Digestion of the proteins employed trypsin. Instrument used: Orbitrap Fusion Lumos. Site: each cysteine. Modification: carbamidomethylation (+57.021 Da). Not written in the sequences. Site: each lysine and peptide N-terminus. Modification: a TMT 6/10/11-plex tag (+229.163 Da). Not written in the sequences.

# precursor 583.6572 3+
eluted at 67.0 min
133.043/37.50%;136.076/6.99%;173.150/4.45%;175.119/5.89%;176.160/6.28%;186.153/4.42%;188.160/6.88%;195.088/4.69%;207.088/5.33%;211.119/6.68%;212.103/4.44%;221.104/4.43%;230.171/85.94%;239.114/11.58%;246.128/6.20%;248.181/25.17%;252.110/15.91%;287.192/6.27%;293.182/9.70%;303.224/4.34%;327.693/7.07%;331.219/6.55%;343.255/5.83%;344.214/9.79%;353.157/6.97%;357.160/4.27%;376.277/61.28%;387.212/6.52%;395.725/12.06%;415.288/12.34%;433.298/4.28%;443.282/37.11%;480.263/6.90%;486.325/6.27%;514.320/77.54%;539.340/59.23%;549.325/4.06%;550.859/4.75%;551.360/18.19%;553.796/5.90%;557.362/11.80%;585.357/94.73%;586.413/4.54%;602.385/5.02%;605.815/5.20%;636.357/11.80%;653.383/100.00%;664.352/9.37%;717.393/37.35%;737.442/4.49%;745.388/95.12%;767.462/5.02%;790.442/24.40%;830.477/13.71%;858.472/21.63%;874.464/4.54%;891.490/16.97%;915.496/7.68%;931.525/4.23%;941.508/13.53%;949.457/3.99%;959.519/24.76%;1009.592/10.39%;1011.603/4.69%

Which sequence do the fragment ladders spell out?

Precursor record: m/z 583.6572 | charge 3+ | neutral mass 1747.950 Da.

y ladder (C-terminus first), start = water + proton (19.018):
y1 376.277: +357.259 = K(+229.16)
y2 539.340: +163.063 = Y
y3 653.383: +114.043 = N
y4 790.442: +137.059 = H
y5 891.490: +101.048 = T
Interval from the last y ion to the full peptide (MH+): 857.47 = a gap (residues unknown)

b ions, from the N-terminus, starting at a proton (1.007):
b1 287.192: +286.185 = G with the terminal +229.16
b2 344.214: +57.022 = G
b3 443.282: +99.068 = V
b4 514.320: +71.038 = A
b5 585.357: +71.037 = A
b6 745.388: +160.031 = C(+57.02)
b7 858.472: +113.084 = L/I
b8 959.519: +101.047 = T

The peptide matched here is GGVAACITHNYK; its mass is calculated as 1747.945 Da. These steps cannot tell L from I.

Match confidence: 0.99
Fragment matches: 653.38 [y3]; 745.39 [b6]; 585.36 [b5]; 230.17 [whole tag]; 514.32 [b4]; 376.28 [y1]; 539.34 [y2]; 133.04 [C(cam) immonium]; 717.39 [a6]; 443.28 [b3]; 959.52 [b8]; 790.44 [y4]; 858.47 [b7]; 891.49 [y5]; 252.11 [internal HN]; 830.48 [a7]; 941.51 [b8-H2O]; 415.29 [a3]; 395.73 [y4++]; 557.36 [a5]; 636.36 [y3-NH3]; 239.11 [internal TH]; 344.21 [b2]; 136.08 [Y immonium]; 353.16 [internal THN]; 211.12 [internal TH-CO]; 387.21 [y4-NH3++]; 486.33 [a4]; 287.19 [b1]; 605.82 [b10++]; 874.46 [y5-NH3]; 221.10 [internal TH-H2O]; 931.53 [a8]